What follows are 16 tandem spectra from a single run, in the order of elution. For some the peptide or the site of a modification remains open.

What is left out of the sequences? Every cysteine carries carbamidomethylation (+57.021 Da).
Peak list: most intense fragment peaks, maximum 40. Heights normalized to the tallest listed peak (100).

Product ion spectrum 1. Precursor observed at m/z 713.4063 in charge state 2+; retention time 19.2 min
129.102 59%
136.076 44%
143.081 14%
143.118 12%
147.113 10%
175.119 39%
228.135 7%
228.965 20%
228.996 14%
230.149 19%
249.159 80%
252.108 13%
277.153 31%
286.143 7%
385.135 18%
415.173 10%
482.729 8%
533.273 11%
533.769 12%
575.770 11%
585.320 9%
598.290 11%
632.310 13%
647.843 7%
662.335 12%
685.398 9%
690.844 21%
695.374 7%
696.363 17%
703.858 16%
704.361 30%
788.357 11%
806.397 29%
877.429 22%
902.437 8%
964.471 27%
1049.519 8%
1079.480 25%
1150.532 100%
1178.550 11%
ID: no peptide assigned

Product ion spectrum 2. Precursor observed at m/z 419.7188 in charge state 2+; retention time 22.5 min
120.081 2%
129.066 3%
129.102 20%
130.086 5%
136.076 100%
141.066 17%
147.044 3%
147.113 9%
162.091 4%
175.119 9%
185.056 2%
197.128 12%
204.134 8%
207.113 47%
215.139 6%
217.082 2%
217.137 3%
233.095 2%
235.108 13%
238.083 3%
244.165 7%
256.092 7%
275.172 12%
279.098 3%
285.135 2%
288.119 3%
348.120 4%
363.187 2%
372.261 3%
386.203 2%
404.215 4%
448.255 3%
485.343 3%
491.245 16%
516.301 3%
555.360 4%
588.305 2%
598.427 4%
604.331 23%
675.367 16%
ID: YALSEAGK, probability 99%
Monoisotopic mass: 837.4232 Da
Marked peaks:
ion	m/z
y1 +K	147.113
y2 +G	204.134
y3 +A	275.172
y4 +E	404.215
y5 +S	491.245
y6 +L	604.331
y7 +A	675.367
b2 +YA	235.108
y1-18	129.102
y1-17	130.086
y4-18	386.203
a2	207.113
internal-AG	129.066
internal-SE	217.082
internal-SEA	288.119
imm(Y)	136.076

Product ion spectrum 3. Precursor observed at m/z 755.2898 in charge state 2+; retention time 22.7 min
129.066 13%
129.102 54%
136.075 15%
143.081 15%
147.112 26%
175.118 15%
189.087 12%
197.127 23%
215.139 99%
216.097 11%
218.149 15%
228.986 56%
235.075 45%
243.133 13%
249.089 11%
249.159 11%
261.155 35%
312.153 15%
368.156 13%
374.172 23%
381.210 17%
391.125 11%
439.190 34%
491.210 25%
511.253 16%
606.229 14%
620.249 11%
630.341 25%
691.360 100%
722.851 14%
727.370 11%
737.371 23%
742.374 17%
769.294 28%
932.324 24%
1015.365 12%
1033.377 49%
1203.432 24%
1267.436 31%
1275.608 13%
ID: no peptide assigned

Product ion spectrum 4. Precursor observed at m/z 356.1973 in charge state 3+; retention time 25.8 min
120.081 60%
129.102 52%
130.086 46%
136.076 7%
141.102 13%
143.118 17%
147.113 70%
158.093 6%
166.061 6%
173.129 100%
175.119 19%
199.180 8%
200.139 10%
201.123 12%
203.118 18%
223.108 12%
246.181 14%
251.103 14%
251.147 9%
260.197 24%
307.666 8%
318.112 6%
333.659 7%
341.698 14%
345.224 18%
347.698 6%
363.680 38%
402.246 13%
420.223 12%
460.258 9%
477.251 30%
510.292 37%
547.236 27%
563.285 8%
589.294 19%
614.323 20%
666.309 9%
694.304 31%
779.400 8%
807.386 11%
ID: none found

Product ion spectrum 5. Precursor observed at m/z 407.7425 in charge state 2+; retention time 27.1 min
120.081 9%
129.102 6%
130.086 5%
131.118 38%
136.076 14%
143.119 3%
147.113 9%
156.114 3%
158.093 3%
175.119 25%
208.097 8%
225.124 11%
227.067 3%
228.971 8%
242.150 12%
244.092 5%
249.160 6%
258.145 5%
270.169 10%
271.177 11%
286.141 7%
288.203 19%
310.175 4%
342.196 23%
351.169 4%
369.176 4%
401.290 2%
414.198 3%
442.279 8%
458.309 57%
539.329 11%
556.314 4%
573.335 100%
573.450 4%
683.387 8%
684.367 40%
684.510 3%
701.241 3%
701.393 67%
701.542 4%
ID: IQDGIIR, probability 95%
Monoisotopic mass: 813.4709 Da
Marked peaks:
ion	m/z
y1 +R	175.119
y2 +I	288.203
y3 +I	401.290
y4 +G	458.309
y5 +D	573.335
y6 +Q	701.393
b2 +IQ	242.150
b4 +DG	414.198
y1-17	158.093
y2-17	271.177
y5-17	556.314
y6-18	683.387
y6-17	684.367
y6-18^2+	342.196
b2-17	225.124
internal-QD	244.092
internal-DGI	286.141

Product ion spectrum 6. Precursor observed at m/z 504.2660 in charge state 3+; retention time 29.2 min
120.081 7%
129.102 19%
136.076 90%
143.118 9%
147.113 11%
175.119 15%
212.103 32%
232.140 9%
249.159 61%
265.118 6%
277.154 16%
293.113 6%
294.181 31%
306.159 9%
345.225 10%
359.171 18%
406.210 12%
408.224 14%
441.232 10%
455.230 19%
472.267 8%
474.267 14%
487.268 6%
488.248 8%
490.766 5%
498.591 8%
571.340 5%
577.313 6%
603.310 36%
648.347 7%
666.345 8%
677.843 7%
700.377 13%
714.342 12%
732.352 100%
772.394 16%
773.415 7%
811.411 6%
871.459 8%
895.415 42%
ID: RPAFLEYAKEMR, probability 60%; or none of these, probability 40%
Marked peaks:
ion	m/z
y1 +R	175.119
y2 +M	306.159
y11^2+	677.843
b4	472.267
p-17^3+	498.591
imm(F)	120.081
imm(Y)	136.076

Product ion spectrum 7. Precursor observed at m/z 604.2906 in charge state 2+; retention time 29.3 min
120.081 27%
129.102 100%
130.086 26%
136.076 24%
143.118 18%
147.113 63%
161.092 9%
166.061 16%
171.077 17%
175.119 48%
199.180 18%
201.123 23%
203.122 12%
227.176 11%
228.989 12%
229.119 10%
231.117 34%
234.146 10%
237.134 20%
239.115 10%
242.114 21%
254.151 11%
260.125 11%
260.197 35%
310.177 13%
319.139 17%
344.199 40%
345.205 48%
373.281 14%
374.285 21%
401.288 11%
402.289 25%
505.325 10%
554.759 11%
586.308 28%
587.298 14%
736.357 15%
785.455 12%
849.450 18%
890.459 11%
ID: none found

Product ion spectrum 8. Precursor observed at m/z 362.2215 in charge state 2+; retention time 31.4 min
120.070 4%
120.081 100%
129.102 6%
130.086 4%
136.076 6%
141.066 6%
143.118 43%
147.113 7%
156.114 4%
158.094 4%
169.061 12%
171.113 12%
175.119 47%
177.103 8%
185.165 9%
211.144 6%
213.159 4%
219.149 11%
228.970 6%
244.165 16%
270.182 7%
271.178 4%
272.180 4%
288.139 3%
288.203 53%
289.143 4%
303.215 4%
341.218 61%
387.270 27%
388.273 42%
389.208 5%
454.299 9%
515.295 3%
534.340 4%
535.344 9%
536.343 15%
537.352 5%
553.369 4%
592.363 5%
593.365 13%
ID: no peptide assigned

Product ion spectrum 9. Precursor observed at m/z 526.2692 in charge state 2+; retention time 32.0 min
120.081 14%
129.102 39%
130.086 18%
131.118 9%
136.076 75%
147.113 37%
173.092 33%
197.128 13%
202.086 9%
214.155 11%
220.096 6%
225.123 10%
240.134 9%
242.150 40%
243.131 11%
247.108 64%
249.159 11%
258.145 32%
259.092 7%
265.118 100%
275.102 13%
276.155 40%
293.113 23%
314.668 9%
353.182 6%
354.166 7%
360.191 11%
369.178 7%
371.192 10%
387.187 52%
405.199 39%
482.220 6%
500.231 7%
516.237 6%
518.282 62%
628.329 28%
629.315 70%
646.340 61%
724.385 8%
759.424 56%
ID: EYIQIEEK, probability 99%
Monoisotopic mass: 1050.5233 Da
Marked peaks:
ion	m/z
y1 +K	147.113
y2 +E	276.155
y3 +E	405.199
y4 +I	518.282
y5 +Q	646.340
y6 +I	759.424
b2 +EY	293.113
y1-18	129.102
y1-17	130.086
y2-18	258.145
y3-18	387.187
y5-18	628.329
y5-17	629.315
y5-18^2+	314.668
b2-18	275.102
a2	265.118
internal-IQ-28	214.155
internal-IE-18	225.123
internal-IQ	242.150
internal-IE	243.131
internal-EE	259.092
internal-QIE-18	353.182
internal-QIE	371.192
internal-QIEE	500.231
imm(Y)	136.076

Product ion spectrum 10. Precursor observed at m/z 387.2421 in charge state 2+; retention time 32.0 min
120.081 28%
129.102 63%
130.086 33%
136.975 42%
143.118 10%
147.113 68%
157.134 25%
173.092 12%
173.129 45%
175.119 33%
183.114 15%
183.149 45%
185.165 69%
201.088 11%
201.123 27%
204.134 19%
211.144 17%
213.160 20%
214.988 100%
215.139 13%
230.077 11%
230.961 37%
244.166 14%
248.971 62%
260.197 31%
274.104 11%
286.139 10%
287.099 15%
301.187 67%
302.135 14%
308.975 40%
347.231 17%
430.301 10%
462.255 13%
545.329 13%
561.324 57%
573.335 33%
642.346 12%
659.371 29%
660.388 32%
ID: LVVDSLK, probability 95%
Monoisotopic mass: 772.4695 Da
Marked peaks:
ion	m/z
y1 +K	147.113
y2 +L	260.197
y3 +S	347.231
y4 +D	462.255
y5 +V	561.324
y6 +V	660.388
b2 +LV	213.160
y1-18	129.102
y1-17	130.086
a2	185.165
internal-VDS	302.135

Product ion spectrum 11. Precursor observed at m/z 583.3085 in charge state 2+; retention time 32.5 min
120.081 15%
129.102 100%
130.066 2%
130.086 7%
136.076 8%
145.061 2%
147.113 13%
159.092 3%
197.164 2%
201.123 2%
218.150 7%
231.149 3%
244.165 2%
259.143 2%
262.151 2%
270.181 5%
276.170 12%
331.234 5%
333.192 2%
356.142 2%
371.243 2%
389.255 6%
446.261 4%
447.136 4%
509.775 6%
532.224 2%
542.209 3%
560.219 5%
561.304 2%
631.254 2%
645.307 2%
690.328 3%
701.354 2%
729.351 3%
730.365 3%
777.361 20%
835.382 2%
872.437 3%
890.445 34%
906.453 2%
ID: IEGYKEDIAK, probability 85%; or none of these, probability 15%
Monoisotopic mass: 1164.6027 Da
Marked peaks:
ion	m/z
y1 +K	147.113
y2 +A	218.150
y3 +I	331.234
y4 +D	446.261
b7	835.382
y1-18	129.102
y1-17	130.086
y2-17	201.123
y8-17	906.453
imm(Y)	136.076

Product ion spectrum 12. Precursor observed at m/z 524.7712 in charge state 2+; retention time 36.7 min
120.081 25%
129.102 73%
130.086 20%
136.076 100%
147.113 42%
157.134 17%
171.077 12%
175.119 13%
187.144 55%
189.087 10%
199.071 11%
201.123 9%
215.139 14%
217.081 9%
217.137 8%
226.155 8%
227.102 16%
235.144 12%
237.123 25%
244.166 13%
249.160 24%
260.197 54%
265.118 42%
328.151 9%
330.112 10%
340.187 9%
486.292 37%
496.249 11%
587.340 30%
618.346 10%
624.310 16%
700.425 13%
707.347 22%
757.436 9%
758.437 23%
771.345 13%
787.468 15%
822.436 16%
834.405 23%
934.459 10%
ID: ESMITPEIK at M+1, probability 90%
Monoisotopic mass: 1046.5318 Da
Marked peaks:
ion	m/z
y1 +K	147.113
y2 +I	260.197
y4 +PE	486.292
y5 +T	587.340
y6 +I	700.425
b2 +ES	217.081
y1-18	129.102
y1-17	130.086
b2-18	199.071
b3-18	330.112
a2	189.087
internal-TPE	328.151
internal-PEI	340.187

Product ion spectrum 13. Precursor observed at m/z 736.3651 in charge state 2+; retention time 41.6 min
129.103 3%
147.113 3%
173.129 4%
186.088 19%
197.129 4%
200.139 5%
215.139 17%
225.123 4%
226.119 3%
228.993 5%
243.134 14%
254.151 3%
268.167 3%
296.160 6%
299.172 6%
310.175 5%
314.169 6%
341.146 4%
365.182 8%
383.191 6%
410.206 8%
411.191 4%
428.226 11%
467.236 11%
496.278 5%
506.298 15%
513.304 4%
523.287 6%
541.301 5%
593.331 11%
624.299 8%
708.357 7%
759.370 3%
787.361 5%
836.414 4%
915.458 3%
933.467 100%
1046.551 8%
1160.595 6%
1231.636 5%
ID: unidentified

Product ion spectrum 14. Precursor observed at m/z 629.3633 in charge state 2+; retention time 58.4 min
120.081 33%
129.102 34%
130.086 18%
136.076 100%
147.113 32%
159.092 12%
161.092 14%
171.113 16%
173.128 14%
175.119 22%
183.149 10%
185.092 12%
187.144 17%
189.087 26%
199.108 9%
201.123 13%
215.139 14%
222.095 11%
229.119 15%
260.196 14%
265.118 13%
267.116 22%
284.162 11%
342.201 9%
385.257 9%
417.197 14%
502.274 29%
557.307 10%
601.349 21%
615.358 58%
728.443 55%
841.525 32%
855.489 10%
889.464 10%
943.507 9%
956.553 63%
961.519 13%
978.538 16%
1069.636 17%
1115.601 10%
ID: TSIDLLINVNR, probability 99%
Monoisotopic mass: 1256.7089 Da
Marked peaks:
ion	m/z
y1 +R	175.119
y4 +NVN	502.274
y5 +I	615.358
y6 +L	728.443
y7 +L	841.525
y8 +D	956.553
y9 +I	1069.636
b2 +TS	189.087
b4 +ID	417.197
b3-18	284.162
a2	161.092
internal-IDL	342.201

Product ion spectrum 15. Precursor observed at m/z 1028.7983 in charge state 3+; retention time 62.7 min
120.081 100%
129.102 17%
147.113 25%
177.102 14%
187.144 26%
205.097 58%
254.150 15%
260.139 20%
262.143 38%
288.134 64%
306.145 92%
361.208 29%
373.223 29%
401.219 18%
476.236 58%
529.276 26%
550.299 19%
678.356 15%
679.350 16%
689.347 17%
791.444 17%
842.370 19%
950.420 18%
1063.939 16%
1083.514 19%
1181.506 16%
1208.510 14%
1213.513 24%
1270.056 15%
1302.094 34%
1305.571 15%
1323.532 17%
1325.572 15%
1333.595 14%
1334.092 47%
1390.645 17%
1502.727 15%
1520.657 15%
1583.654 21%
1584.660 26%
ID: no reliable match

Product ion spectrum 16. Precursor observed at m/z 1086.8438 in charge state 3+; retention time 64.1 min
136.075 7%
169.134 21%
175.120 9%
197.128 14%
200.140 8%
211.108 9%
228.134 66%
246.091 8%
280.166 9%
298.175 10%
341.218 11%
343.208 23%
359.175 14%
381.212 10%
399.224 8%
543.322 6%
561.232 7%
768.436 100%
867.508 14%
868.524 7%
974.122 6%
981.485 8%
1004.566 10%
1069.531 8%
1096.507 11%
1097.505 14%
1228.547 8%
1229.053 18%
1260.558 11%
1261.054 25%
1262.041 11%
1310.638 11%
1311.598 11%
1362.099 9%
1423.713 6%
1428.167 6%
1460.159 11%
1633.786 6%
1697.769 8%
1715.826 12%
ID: not identified

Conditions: Sample conditions: organism: Metallosphaera javensis and Candidatus Micrarchaeota ARM-1; material: whole cells; treatment: co-culture with symbiont ARM-1. Cleaved with trypsin. Instrument: Orbitrap Exploris 480, HCD.